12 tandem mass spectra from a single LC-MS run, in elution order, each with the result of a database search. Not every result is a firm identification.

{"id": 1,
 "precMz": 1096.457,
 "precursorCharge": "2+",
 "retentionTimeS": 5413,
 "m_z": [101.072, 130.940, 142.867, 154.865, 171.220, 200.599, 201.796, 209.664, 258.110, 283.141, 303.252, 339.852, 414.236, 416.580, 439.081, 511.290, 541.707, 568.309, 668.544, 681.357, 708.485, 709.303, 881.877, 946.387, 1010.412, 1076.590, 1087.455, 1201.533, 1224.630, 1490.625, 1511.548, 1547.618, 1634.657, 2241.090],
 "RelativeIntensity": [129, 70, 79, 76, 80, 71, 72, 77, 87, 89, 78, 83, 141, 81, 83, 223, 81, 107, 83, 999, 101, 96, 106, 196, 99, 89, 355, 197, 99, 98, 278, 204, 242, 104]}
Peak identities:
Q immonium: 101.072
int QE: 258.110
b3-H2O: 283.141
y4: 414.236
y5: 511.290
y6: 568.309
y7: 681.357
y17++: 881.877
y18++: 946.387
y19++: 1010.412
precursor-H2O++: 1087.455
y11: 1201.533
y13: 1490.625
b14: 1511.548
y14: 1547.618
y15: 1634.657
Candidate peptides: {"ATQEGASGC[Carbamidomethyl]ESC[Carbamidomethyl]C[Carbamidomethyl]LP[Oxidation]GPP[Oxidation]GPK": "fair, 70%"}

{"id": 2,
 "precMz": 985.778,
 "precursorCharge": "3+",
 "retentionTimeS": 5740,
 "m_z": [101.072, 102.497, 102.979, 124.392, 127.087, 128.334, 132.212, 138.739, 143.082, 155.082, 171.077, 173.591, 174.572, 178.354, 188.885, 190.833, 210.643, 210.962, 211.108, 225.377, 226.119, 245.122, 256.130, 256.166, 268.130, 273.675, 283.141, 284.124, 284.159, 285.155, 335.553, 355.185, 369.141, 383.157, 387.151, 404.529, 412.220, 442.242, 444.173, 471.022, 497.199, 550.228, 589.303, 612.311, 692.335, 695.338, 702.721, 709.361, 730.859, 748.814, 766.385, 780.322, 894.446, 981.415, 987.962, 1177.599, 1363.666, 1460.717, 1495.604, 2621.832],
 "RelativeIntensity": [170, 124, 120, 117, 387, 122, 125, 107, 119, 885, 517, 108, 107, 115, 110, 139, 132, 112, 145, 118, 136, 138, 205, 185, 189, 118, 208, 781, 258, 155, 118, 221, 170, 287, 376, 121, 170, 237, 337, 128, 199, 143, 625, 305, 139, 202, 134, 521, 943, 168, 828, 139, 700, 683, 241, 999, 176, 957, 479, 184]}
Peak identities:
Q immonium: 101.072
a2: 127.087
int P[Oxidation]G-CO: 143.082
b2: 155.082
int P[Oxidation]G: 171.077
int PP[Oxidation]: 211.108
int PQ: 226.119
int GPP[Oxidation]: 268.130
b3: 283.141
int PGE: 284.124
int P[Oxidation]GI: 284.159
y7++: 355.185
int P[Oxidation]GTD: 387.151
int P[Oxidation]GIQ: 412.220
y4: 442.242
int P[Oxidation]GTDG: 444.173
y12++: 589.303
y6: 612.311
y7-NH3: 692.335
y7: 709.361
y15++: 730.859
y8: 766.385
y9: 894.446
b11: 981.415
y21++: 987.962
y12: 1177.599
y14: 1363.666
y15: 1460.717
b17: 1495.604
Candidate peptides: {"GPQGPPGDAGM[Oxidation]P[Oxidation]GTDGAPGEP[Oxidation]GIQGPP[Oxidation]GPP[Oxidation]GR": "speculative, 25%", "GPQGPP[Oxidation]GDAGMP[Oxidation]GTDGAPGEP[Oxidation]GIQGPP[Oxidation]GP[Oxidation]PGR": "speculative, 10%"}
Same sequence; the site is what is uncertain.

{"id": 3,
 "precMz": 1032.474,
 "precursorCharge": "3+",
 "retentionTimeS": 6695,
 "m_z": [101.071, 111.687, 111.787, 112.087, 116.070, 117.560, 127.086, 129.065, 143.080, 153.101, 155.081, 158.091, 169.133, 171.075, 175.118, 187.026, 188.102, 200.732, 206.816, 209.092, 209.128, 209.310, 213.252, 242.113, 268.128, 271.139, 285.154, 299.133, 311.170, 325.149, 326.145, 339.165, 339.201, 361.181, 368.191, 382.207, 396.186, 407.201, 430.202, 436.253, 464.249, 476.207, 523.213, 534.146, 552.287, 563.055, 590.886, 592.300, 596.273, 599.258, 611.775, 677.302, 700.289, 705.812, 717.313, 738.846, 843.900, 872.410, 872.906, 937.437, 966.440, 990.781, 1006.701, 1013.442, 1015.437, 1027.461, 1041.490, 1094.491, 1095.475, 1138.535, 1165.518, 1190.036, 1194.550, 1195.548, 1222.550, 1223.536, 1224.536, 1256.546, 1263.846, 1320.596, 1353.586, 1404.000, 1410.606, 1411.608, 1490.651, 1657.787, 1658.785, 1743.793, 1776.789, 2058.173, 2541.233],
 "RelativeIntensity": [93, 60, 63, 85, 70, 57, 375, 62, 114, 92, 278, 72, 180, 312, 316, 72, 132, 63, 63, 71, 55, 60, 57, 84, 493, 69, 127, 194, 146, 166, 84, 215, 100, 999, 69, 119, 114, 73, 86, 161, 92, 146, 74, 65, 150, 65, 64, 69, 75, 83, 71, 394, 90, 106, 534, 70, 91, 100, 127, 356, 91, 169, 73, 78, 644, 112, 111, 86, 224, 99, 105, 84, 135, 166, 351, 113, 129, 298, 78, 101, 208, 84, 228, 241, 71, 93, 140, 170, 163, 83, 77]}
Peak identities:
a2: 101.071
R-NH3 immonium: 112.087
int GP-CO: 127.086
b2: 129.065
int P[Oxidation]G-CO: 143.080
int GP: 155.081
y1-NH3: 158.091
int P[Oxidation]G: 171.075
y1: 175.118
int QP[Oxidation]: 242.113
int GPP[Oxidation]: 268.128
int P[Oxidation]GQ: 299.133
a4: 311.170
int GPP[Oxidation]G: 325.149
b4: 339.165
y3: 361.181
a5: 368.191
b5: 396.186
int PP[Oxidation]GPV: 464.249
y4: 476.207
b6: 552.287
b14++: 611.775
y14++: 677.302
y7-NH3: 700.289
y15++: 705.812
y7: 717.313
y20++: 937.437
y10: 1015.437
b12: 1094.491
b13: 1165.518
a14: 1194.550
a14 M+1: 1195.548
b14: 1222.550
y13: 1256.546
y14: 1353.586
y15: 1410.606
y15 M+1: 1411.608
y19: 1776.789
Candidate peptides: {"AGPP[Oxidation]GRP[Oxidation]GNSGNAGPP[Oxidation]GPVGPP[Oxidation]GAP[Oxidation]GQP[Oxidation]GADGER": "tentative, 55%", "AGP[Oxidation]PGRP[Oxidation]GNSGNAGPP[Oxidation]GPVGPP[Oxidation]GAP[Oxidation]GQP[Oxidation]GADGER": "speculative, 20%"}
Same sequence; the site is what is uncertain.

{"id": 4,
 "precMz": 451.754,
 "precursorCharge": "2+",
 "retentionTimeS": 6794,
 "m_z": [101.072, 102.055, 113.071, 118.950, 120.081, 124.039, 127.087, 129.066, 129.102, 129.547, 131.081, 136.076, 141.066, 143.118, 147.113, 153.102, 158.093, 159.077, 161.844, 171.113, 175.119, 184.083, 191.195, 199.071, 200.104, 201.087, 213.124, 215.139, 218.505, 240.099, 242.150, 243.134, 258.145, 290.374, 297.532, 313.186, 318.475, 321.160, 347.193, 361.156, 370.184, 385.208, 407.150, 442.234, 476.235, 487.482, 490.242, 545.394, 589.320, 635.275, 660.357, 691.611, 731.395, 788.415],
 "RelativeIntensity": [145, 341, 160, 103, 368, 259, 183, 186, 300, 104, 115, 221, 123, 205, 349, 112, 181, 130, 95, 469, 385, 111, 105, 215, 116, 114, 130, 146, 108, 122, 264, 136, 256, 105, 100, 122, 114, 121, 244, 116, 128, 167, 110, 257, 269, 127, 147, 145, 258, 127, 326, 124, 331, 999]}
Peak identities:
E immonium: 102.055
y1-H2O: 129.102
a2: 143.118
y1: 147.113
b2-H2O: 153.102
b2: 171.113
int GAA: 200.104
b3: 242.150
y2-H2O: 258.145
b4: 313.186
y3: 347.193
int AALE: 385.208
y4: 476.235
y5: 589.320
y6: 660.357
y7: 731.395
y8: 788.415
Candidate peptides: {"LGAALEAEK selected as M+1": "firm, 99%"}

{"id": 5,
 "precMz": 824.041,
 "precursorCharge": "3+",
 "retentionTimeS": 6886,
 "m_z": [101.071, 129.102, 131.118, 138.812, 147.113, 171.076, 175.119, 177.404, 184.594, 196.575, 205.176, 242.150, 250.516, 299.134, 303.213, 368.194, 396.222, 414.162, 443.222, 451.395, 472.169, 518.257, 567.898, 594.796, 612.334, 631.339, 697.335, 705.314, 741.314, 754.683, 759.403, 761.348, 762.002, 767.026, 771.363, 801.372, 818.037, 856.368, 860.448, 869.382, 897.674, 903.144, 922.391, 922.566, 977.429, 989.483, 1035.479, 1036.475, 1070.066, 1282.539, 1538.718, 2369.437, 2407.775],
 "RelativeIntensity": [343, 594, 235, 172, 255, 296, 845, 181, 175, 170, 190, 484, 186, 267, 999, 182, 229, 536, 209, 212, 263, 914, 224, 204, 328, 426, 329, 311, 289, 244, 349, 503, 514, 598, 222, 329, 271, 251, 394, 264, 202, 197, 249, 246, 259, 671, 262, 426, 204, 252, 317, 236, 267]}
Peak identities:
Q immonium: 101.071
y1: 175.119
int P[Oxidation]GQ: 299.134
int PP[Oxidation]GK: 396.222
int P[Oxidation]GQD: 414.162
y4: 518.257
y10++: 594.796
y5: 631.339
b15++: 741.314
y6: 759.403
y14++: 801.372
precursor-H2O+++: 818.037
b17++: 856.368
y7: 860.448
b9: 869.382
y8: 989.483
y19-H2O++: 1035.479
b13: 1282.539
Candidate peptides: {"DGPP[Oxidation]GKP[Oxidation]GMP[Oxidation]GQDAQETQLP[Oxidation]TER": "speculative, 25%", "DGP[Oxidation]P[Oxidation]GKPGMP[Oxidation]GQDAQETQLP[Oxidation]TER": "speculative, 5%"}
Same sequence; the site is what is uncertain.

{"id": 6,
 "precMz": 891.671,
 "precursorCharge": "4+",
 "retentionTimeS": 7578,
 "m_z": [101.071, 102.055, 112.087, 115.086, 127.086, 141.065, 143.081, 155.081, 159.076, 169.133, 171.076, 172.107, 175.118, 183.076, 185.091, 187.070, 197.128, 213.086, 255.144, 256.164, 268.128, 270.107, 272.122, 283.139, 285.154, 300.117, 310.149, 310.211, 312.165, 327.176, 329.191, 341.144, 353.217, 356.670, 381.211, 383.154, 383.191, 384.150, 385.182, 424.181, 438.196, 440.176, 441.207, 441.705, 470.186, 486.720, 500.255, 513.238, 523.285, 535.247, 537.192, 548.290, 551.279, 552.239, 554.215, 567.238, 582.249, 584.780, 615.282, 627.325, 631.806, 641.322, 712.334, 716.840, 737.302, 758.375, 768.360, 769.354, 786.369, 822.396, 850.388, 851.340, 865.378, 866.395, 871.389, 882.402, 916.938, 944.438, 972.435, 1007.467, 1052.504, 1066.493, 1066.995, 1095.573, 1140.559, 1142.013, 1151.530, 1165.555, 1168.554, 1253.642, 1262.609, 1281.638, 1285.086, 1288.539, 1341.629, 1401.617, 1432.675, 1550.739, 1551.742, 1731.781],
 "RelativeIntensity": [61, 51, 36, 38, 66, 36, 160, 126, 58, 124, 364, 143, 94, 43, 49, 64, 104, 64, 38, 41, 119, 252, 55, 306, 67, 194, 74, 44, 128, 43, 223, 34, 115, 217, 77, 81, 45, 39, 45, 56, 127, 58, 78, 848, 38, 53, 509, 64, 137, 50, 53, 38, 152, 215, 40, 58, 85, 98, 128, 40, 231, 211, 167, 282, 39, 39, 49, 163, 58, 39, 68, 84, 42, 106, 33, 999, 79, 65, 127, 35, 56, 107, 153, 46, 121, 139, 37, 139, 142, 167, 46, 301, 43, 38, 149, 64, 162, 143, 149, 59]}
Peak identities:
Q immonium: 101.071
E immonium: 102.055
R-NH3 immonium: 112.087
int PG-CO: 127.086
int P[Oxidation]G-CO: 143.081
int PG: 155.081
a2: 159.076
int PV-CO: 169.133
int P[Oxidation]G: 171.076
y1: 175.118
int P[Oxidation]A: 185.091
b2: 187.070
int PV: 197.128
int DP: 213.086
int P[Oxidation]GP: 268.128
int PGD: 270.107
a3: 272.122
int PGQ: 283.139
b3: 300.117
int PVL: 310.211
y3-NH3: 312.165
int P[Oxidation]GR: 327.176
y3: 329.191
y7++: 356.670
int PP[Oxidation]GL: 381.211
int P[Oxidation]GPD: 383.154
int LPGD: 383.191
int PDGN: 384.150
y8++: 385.182
int PGDPG: 424.181
int P[Oxidation]GPP[Oxidation]G: 438.196
int P[Oxidation]GPDG: 440.176
y9++: 441.705
int P[Oxidation]GEP[Oxidation]G: 470.186
b10++: 486.720
y5: 500.255
b5: 513.238
b11++: 535.247
int P[Oxidation]GPP[Oxidation]GL: 551.279
int PGDPGQ: 552.239
int P[Oxidation]GPDGN: 554.215
int P[Oxidation]GEP[Oxidation]GP: 567.238
int PGQP[Oxidation]GE: 582.249
b12++: 584.780
y6: 615.282
y13++: 631.806
b13++: 641.322
y7: 712.334
y15++: 716.840
y8: 769.354
y9-NH3: 865.378
y18++: 866.395
b9: 871.389
y9: 882.402
b19++: 916.938
a10: 944.438
b10: 972.435
y21++: 1007.467
y11: 1052.504
b22++: 1066.493
b22++ M+1: 1066.995
a12: 1140.559
y24++: 1142.013
b24++: 1151.530
y12: 1165.555
b12: 1168.554
a13: 1253.642
y13: 1262.609
b13: 1281.638
b27++: 1285.086
b28++: 1341.629
y15: 1432.675
b16: 1550.739
b16 M+1: 1551.742
y18: 1731.781
Candidate peptides: {"GEP[Oxidation]GRP[Oxidation]ASSTPVLPGDPGQP[Oxidation]GEP[Oxidation]GPP[Oxidation]GLP[Oxidation]GPDGNPGR": "fair, 75%"}

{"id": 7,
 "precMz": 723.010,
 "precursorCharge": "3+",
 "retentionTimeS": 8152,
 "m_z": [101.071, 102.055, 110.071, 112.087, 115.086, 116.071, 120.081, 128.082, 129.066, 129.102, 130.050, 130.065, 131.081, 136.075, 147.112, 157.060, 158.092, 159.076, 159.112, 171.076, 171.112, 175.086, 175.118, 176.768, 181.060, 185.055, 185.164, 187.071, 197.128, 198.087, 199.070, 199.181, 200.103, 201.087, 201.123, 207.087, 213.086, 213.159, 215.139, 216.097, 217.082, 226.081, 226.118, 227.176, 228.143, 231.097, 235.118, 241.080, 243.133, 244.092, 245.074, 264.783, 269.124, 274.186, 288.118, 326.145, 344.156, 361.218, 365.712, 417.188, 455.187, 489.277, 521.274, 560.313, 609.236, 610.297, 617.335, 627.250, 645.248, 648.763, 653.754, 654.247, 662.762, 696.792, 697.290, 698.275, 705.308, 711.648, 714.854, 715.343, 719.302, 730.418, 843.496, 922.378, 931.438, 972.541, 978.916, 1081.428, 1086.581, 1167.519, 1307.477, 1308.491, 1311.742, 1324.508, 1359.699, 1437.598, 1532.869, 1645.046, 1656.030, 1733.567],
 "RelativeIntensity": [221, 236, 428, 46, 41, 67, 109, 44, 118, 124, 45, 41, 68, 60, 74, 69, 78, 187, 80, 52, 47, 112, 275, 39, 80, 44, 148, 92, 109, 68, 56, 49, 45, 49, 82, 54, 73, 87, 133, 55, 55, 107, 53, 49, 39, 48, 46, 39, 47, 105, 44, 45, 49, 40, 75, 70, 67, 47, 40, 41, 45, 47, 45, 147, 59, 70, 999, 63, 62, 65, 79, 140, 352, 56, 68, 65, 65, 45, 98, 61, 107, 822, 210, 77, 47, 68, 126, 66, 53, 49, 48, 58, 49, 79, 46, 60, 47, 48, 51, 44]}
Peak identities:
Q immonium: 101.071
E immonium: 102.055
H immonium: 110.071
R-NH3 immonium: 112.087
int GA: 129.066
a2: 131.081
y1-NH3: 158.092
b2: 159.076
int IG: 171.112
y1: 175.118
int GE: 187.071
int QS-H2O: 198.087
int II-CO: 199.181
int AQ: 200.103
int PD: 213.086
int EI-CO: 215.139
int QS: 216.097
int NE-H2O: 226.081
int II: 227.176
int HP: 235.118
int EI: 243.133
int NE: 244.092
y2: 274.186
b3: 288.118
int GAQS: 344.156
y3: 361.218
y7++: 365.712
int PDNQ: 455.187
y4: 489.277
y5: 560.313
b5-H2O: 609.236
y6: 617.335
b5: 627.250
b11-H2O++: 653.754
b11-NH3++: 654.247
b11++: 662.762
int PDNQNE: 698.275
b12++: 719.302
y7: 730.418
y8: 843.496
y9: 972.541
b9: 1081.428
y10: 1086.581
b11-NH3: 1307.477
b11-NH3 M+1: 1308.491
b11: 1324.508
b12: 1437.598
Candidate peptides: {"TGEW[Oxidation]HPDNQNEIIGAQSVR": "tentative, 50%", "TGEWH[Oxidation]PDNQNEIIGAQSVR": "speculative, 25%"}
Same sequence; the site is what is uncertain.

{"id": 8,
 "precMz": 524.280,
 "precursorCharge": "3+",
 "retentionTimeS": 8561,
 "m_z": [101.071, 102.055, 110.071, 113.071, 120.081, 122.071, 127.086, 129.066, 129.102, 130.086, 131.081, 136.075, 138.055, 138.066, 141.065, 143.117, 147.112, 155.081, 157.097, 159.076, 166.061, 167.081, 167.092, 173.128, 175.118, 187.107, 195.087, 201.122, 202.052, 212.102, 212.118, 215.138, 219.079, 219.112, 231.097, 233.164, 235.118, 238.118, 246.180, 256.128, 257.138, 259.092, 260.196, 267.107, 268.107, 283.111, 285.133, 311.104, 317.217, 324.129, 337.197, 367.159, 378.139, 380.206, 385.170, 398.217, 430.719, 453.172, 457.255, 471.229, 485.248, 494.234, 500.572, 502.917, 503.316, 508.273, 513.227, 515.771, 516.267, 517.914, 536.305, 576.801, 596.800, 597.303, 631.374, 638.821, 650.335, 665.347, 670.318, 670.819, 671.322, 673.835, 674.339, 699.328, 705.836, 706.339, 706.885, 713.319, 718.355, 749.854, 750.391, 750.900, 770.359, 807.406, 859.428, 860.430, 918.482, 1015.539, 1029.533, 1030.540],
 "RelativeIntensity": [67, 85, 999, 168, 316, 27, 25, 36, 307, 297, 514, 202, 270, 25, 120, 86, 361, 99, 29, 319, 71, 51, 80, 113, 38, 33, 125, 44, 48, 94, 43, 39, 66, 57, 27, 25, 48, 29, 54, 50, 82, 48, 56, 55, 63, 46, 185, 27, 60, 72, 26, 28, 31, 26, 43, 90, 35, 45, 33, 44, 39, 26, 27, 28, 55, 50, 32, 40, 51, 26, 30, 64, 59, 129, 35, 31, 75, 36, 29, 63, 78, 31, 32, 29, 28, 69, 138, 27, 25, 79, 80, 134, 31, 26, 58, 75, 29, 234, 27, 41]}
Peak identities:
Q immonium: 101.071
E immonium: 102.055
H immonium: 110.071
F immonium: 120.081
int PG-CO: 127.086
y1-H2O: 129.102
y1-NH3: 130.086
a2: 131.081
b2-H2O: 141.065
y1: 147.112
int PG: 155.081
b2: 159.076
int SL-CO: 173.128
int SV: 187.107
int SL: 201.122
int TE: 231.097
int HP: 235.118
int PGT-H2O: 238.118
y2: 246.180
int PGT: 256.128
int FH-CO: 257.138
int FH: 285.133
y3: 317.217
int PGTE: 385.170
int LFH: 398.217
int SLFH: 485.248
y5: 503.316
y10++: 508.273
int PGTEQ: 513.227
y11++: 576.801
y6: 631.374
y12++: 650.335
y14++: 750.391
y9: 918.482
y10: 1015.539
Candidate peptides: {"ASLFHPGTEQSVAVK": "firm, 99%"}

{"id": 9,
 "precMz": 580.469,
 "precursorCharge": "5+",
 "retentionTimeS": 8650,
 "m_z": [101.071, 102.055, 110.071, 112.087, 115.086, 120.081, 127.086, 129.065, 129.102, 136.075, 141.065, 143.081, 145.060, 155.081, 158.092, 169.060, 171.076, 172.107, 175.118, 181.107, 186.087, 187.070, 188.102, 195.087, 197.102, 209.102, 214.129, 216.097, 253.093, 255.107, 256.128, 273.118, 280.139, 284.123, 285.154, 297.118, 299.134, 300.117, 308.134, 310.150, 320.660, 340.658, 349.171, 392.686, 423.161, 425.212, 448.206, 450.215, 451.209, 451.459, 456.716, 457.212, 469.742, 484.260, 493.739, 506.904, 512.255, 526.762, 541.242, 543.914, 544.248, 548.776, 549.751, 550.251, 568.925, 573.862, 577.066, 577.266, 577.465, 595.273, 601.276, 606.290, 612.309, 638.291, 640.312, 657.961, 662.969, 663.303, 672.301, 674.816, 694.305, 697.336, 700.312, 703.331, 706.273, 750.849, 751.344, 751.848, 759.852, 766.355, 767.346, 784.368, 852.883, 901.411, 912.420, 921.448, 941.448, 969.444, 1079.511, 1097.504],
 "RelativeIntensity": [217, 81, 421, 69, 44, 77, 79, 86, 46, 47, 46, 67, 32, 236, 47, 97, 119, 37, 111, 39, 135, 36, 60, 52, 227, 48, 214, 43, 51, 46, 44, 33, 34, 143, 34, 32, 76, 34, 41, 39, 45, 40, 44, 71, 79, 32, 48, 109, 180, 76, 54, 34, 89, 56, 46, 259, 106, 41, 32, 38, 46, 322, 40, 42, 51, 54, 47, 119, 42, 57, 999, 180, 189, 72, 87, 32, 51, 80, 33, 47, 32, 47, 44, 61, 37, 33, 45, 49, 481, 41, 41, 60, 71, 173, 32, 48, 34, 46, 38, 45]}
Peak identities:
Q immonium: 101.071
E immonium: 102.055
H immonium: 110.071
R-NH3 immonium: 112.087
int PG-CO: 127.086
int P[Oxidation]G-CO: 143.081
int GS: 145.060
int PG: 155.081
y1-NH3: 158.092
int GE-H2O: 169.060
int P[Oxidation]G: 171.076
y1: 175.118
int GQ: 186.087
int GE: 187.070
int SQ-CO: 188.102
int GH: 195.087
b2-NH3: 197.102
b2: 214.129
int SQ: 216.097
int HD: 253.093
int QGS-H2O: 255.107
int QGS: 273.118
int PGE: 284.123
int P[Oxidation]GQ: 299.134
int GEP[Oxidation]: 300.117
int P[Oxidation]GH: 308.134
b3-NH3: 310.150
b6++: 320.660
b7-NH3++: 340.658
b7++: 349.171
b8++: 392.686
int P[Oxidation]GHD: 423.161
y4-NH3: 425.212
b9-NH3++: 448.206
y13+++: 450.215
b9++: 456.716
y9++: 469.742
a5: 484.260
y15+++: 506.904
b5: 512.255
y11++: 548.776
y17+++: 568.925
precursor-NH3^5: 577.066
precursor-NH3^5 M+1: 577.266
precursor-NH3^5 M+2: 577.465
y18+++: 601.276
y12++: 606.290
y6: 612.309
b6: 640.312
y20+++: 662.969
y20+++ M+1: 663.303
y13++: 674.816
b7: 697.336
y14++: 703.331
y15-H2O++: 750.849
y15-NH3++: 751.344
y15-NH3++ M+1: 751.848
y15++: 759.852
b8-H2O: 766.355
b8-NH3: 767.346
b8: 784.368
y17++: 852.883
y18++: 901.411
b9: 912.420
y9-NH3: 921.448
a10: 941.448
b10: 969.444
b11: 1097.504
Candidate peptides: {"GRP[Oxidation]GQQGSQGQPGEP[Oxidation]GHDGTP[Oxidation]GRP[Oxidation]GPP[Oxidation]GR": "fair, 65%"}

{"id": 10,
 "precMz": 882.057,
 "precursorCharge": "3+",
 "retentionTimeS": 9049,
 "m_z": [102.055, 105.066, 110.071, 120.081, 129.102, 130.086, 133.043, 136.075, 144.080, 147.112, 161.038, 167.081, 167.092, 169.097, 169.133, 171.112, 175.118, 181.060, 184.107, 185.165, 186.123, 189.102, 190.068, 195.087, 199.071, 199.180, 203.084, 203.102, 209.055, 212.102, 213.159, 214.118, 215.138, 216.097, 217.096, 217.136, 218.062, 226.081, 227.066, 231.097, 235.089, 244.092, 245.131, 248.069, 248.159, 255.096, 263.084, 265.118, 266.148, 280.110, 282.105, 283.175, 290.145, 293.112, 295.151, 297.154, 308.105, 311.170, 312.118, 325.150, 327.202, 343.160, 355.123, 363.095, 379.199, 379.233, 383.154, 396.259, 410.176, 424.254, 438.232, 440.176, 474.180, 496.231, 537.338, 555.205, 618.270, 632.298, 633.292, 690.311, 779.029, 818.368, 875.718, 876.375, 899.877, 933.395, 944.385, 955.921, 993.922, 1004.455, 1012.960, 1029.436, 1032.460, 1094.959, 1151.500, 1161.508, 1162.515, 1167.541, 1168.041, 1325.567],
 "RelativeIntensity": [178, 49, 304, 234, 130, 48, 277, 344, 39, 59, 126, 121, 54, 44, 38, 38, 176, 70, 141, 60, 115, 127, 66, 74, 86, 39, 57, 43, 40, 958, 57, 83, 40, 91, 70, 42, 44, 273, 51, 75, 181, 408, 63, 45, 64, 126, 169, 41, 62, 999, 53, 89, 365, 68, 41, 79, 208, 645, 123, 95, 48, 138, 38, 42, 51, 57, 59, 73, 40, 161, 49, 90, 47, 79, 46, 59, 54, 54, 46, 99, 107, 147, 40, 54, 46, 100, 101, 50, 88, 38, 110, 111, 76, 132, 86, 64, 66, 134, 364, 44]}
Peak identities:
a1: 102.055
F immonium: 120.081
C(cam) immonium: 133.043
y1: 175.118
a2: 216.097
b2-H2O: 226.081
b2-NH3: 227.066
b2: 244.092
y2: 290.145
b3-H2O: 325.150
int NVL: 327.202
b3: 343.160
int SC[Carbamidomethyl]D: 363.095
b4-H2O: 438.232
y5: 632.298
y7: 876.375
y16++: 944.385
y17++: 993.922
b9: 1004.455
y18++: 1029.436
y19++: 1094.959
y20++: 1151.500
Candidate peptides: {"ENVLMAVSC[Carbamidomethyl]DTFDASKEDINN[Deamidated]DR": "good, 95%"}

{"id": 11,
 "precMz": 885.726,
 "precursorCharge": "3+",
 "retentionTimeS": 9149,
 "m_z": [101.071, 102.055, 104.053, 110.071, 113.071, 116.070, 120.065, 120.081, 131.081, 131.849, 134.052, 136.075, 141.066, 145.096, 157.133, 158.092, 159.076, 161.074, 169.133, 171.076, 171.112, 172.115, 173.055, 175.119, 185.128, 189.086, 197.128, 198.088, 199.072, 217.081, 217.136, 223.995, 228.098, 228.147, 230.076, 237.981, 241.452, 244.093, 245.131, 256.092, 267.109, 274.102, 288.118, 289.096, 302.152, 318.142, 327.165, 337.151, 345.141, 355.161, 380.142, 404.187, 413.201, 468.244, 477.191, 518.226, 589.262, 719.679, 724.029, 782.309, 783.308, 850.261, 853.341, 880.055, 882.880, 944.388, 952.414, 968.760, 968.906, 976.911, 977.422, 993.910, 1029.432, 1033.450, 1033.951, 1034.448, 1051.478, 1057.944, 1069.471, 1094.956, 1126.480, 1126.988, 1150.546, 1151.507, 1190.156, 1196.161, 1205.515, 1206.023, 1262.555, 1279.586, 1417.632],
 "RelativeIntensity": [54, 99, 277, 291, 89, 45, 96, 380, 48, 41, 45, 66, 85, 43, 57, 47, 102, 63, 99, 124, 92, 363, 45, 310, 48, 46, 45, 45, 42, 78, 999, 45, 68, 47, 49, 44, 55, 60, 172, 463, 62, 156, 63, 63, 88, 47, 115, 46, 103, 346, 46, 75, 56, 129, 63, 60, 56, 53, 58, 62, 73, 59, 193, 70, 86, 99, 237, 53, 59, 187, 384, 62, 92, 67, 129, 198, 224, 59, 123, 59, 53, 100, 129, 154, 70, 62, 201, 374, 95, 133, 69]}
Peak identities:
Q immonium: 101.071
E immonium: 102.055
M immonium: 104.053
H immonium: 110.071
y1-NH3: 158.092
y1: 175.119
a2: 217.136
b2: 245.131
int GTD-H2O: 256.092
int GTD: 274.102
int TDA: 288.118
b3: 302.152
int GTDA: 345.141
y4-NH3: 477.191
b5: 518.226
b6: 589.262
y6: 782.309
y6 M+1: 783.308
y7: 853.341
y15++: 882.880
y8: 952.414
y17++: 976.911
y18++: 1033.450
y18++ M+1: 1033.951
y9-NH3: 1034.448
y9: 1051.478
y20++: 1126.480
y20++ M+1: 1126.988
y10: 1150.546
y22++: 1205.515
y22++ M+1: 1206.023
y11-NH3: 1262.555
y11: 1279.586
Candidate peptides: {"MLGTDAIGMSTC[Carbamidomethyl]HEVVVAC[Carbamidomethyl]QMGMR selected as M+1": "firm, 99%"}

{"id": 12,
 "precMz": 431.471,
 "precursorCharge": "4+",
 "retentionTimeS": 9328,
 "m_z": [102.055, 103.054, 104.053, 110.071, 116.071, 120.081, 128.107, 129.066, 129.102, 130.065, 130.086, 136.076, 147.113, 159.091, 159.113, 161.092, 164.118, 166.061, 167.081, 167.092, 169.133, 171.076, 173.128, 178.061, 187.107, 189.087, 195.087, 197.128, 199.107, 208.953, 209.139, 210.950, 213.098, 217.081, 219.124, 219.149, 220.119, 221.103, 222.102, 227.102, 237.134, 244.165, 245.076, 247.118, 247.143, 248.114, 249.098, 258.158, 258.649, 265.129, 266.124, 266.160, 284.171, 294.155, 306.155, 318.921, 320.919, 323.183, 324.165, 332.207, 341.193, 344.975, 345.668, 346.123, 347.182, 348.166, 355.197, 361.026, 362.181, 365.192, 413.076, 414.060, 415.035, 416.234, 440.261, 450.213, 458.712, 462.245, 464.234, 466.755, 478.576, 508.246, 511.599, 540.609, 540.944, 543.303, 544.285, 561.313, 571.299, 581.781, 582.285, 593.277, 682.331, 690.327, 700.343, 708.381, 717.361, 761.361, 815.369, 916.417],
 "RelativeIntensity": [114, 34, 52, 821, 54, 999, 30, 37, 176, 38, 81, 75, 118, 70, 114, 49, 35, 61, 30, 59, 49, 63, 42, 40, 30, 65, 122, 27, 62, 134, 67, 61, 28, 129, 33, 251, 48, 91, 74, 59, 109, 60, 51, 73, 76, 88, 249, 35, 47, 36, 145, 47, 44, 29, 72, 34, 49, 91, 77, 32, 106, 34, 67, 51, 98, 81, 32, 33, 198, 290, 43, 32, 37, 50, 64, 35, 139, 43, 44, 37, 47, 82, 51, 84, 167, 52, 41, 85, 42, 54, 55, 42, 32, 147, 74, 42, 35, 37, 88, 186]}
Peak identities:
E immonium: 102.055
H immonium: 110.071
y1-H2O: 129.102
y1-NH3: 130.086
y1: 147.113
W immonium: 159.091
a2: 161.092
b2-H2O: 171.076
b2: 189.087
int HAP: 306.155
int SVH: 324.165
y6++: 345.668
y4: 464.234
y12+++: 478.576
y13+++: 511.599
y14+++: 540.609
y14+++ M+1: 540.944
y5: 593.277
y6: 690.327
y12++: 717.361
y7: 761.361
Candidate peptides: {"TSVHVLWHAPETSEK selected as M+2": "fair, 80%"}

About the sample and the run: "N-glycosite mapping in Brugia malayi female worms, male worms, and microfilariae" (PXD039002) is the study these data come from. Organism of origin: Brugia malayi. The sample: material: whole worms; time: adult male; treatment: PNGase F deglycosylation in 18O water; extract: total tryptic peptides (no enrichment). Enzymatic digestion was performed using trypsin. Mass spectrometer used: Q Exactive.